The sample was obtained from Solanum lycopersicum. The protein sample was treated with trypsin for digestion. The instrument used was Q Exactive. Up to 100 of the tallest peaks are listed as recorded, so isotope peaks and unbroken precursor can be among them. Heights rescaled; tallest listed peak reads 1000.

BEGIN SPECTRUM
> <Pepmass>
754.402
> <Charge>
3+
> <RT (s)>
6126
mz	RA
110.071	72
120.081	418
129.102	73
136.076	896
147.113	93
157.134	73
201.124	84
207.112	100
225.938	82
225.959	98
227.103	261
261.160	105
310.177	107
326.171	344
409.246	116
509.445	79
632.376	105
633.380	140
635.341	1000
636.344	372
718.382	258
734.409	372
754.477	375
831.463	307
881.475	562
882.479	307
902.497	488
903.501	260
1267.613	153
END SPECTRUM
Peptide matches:
1. KFAEELIAYSDIFVPEVYK (high, 90%)
Mods: none; Calculated mass: 2260.1667 Da; Share of listed intensity explained: 84%; Backbone bonds with an ion: 10 of 18; Measured neutral mass: 2260.184 Da; Order not fixed by the main ion series: K1-L6, Y9-D11, P15-E16
What each peak is:
ion	m/z
y1	147.113
y2	310.177
y3	409.246
y5	635.341
y6	734.409
y7	881.475
b6	718.382
b7	831.463
b8	902.497
b11	1267.613
y1-18	129.102
internal PE	227.103
internal IF	261.160
internal VPE	326.171
F immonium	120.081
Y immonium	136.076
y5 isotope	636.344
y7 isotope	882.479
b8 isotope	903.501